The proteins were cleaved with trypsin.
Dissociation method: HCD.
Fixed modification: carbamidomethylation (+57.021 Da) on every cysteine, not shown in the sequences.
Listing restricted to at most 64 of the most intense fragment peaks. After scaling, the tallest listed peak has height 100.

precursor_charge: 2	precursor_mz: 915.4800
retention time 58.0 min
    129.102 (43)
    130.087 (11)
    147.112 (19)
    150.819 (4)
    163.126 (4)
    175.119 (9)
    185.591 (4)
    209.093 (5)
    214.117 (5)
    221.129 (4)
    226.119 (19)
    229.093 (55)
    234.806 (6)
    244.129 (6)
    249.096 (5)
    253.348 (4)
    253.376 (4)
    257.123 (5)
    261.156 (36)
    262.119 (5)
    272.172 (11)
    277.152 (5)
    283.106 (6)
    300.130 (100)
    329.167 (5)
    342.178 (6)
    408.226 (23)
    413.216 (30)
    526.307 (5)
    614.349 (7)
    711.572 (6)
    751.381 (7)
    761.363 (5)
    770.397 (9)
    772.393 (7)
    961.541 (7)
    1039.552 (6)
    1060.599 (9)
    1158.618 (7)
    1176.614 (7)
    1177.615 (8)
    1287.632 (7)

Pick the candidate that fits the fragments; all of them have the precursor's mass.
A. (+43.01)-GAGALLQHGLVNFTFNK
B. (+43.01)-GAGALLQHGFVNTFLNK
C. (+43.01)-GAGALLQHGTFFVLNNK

Choice A ((+43.01)-GAGALLQHGLVNFTFNK). Matching the b and y ions to the spectrum gives 11 for A, 8 for B and 8 for C.

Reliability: 0.90
Explained peaks:
147.11 → y1
261.16 → y2
408.23 → y3
770.40 → y6
1039.55 → y9
1176.61 → y10
229.09 → b3
300.13 → b4
413.22 → b5
526.31 → b6
1060.60 → b11
129.10 → y1-H2O
130.09 → y1-NH3
244.13 → y2-NH3
1158.62 → y10-H2O
1287.63 → y11-NH3
214.12 → internal VN
262.12 → internal NF
1177.62 → y10 13C